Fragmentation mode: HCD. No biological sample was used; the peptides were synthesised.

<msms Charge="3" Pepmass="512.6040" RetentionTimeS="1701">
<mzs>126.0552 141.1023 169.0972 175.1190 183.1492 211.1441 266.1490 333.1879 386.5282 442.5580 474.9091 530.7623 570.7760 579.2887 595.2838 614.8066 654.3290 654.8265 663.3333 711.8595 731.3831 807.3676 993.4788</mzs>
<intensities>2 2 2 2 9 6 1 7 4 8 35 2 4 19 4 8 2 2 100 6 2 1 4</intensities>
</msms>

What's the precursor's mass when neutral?
Computed: 1534.790 Da. Method: (m/z − 1.00728) × 3.

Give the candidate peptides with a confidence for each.
IPPAPPRPDFDASR
Match confidence: 0.99
Next best: n/a

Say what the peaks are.
internal PA-28 = 141.1023, internal PA = 169.0972, y1 = 175.1190, a2 = 183.1492, b2 = 211.1441, internal PPA = 266.1490, y3 = 333.1879, y12^3 = 442.5580, y13^3 = 474.9091, y9^2 = 530.7623, y10-17^2 = 570.7760, y10^2 = 579.2887, y5 = 595.2838, y11^2 = 614.8066, y12-18^2 = 654.3290, y12-17^2 = 654.8265, y12^2 = 663.3333, y13^2 = 711.8595, y7 = 807.3676